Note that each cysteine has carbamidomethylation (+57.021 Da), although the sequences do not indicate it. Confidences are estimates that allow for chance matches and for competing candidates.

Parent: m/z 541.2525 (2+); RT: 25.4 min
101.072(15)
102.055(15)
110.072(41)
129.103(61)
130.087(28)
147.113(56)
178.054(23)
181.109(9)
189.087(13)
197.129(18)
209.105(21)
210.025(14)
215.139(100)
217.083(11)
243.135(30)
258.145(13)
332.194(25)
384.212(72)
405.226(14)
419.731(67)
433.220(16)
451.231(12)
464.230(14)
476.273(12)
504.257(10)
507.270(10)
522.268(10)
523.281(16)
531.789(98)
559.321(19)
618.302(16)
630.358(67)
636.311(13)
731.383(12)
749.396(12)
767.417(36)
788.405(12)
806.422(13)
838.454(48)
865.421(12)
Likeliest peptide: SESSQVAMSR
Match probability: 0.60
Not ruled out: another sequence or form (0.40)
Precursor neutral mass: 1080.490 Da
Fragment ions: 464.23 -> y4, 865.42 -> y8, 433.22 -> y8(2+), 217.08 -> b2, 189.09 -> a2, 101.07 -> immonium Q, 102.06 -> immonium E

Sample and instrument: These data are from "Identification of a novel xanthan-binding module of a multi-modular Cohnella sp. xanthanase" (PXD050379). The sample was obtained from Cohnella sp. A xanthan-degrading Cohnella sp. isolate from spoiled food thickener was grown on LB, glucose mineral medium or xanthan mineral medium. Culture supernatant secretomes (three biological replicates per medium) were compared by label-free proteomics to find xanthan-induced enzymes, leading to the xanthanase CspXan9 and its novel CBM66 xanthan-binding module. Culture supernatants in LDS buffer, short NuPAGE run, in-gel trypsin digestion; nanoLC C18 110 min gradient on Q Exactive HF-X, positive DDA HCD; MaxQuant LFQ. Conditions of this sample: strain: 56 VKM B-36720; genome: JAZDQE000000000; material: culture supernatant (secretome); extract: in-gel tryptic digest. Proteins were digested with trypsin. The fragments were produced by HCD.